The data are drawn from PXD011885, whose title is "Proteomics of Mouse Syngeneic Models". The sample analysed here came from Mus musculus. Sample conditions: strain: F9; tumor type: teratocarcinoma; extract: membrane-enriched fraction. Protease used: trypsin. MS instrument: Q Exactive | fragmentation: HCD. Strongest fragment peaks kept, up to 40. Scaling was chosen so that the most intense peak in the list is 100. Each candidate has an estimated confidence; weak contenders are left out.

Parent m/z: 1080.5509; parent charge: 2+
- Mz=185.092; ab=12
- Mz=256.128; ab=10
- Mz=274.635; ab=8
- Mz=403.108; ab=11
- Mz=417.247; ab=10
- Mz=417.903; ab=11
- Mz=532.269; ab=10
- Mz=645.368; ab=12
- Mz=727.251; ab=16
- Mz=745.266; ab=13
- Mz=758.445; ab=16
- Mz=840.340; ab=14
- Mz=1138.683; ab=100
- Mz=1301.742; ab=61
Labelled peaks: y3 +ELR = 417.247; y4 +D = 532.269; y5 +I = 645.368; y6 +L = 758.445; y10 = 1138.683; y11 +Y = 1301.742; internal DGDD = 403.108
Peptide matches:
1. AAGGDGDDSLYPIAVLIDELR (fairly confident)
Mods: none
Formula: C94H150N24O34
Intensity explained: 72%
Protein match: Serine/threonine-protein phosphatase 2A 65 kDa regulatory subunit A beta isoform (Ppp2r1b, Q7TNP2)
Protein positions: 13-33
Neutral mass: 2159.087 Da
Order not fixed by the main ion series: A1-L10, P12-V15, E19-R21